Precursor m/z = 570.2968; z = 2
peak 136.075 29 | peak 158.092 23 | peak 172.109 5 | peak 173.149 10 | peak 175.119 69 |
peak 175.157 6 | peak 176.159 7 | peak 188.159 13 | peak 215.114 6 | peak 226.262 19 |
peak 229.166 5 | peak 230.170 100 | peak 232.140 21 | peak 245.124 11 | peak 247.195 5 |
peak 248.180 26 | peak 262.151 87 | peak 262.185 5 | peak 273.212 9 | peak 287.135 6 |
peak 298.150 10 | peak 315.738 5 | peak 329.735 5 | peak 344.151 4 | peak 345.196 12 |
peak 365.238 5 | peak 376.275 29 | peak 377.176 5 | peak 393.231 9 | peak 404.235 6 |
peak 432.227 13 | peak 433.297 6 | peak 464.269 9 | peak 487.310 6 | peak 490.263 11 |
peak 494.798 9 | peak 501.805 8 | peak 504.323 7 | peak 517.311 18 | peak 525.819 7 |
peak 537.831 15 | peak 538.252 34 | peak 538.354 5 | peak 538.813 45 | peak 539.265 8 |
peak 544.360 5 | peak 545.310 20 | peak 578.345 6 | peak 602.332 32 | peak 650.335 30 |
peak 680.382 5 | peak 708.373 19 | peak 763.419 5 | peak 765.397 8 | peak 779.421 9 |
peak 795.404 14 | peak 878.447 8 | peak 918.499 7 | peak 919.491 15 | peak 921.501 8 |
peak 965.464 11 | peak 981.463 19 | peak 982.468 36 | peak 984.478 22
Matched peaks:
  175.119 y1 +R
  262.151 y2 +S
  708.373 y6
  795.404 y7 +S
  345.196 b1 +[TMT6plex]-D
  432.227 b2 +S
  878.447 b6
  965.464 b7 +S
  158.092 y1-NH3
  245.124 y2-NH3
  404.235 a2
  230.170 intact tag
Top hit: [TMT6plex]-DSFGELSR
Est. probability: 90%
PTMs: a TMT 6/10/11-plex tag on the N-terminus
Chemical formula: C46[13C]4H79N12[15N]O17
Matched intensity: 36%
Backbone bonds with an ion: 4 of 7
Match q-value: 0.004
Protein's organism: Homo sapiens
Order not fixed by the main ion series: F3-L6

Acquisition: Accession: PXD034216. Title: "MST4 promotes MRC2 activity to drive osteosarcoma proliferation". Taxonomy: Homo sapiens. Conditions of this sample: strain: SaOS-2; material: osteosarcoma cells; tmt mix: MST4 overexpression and empty vector control, three replicates each. Digestion protease: trypsin. The measurements used Orbitrap Fusion as the mass spectrometer and HCD for fragmentation.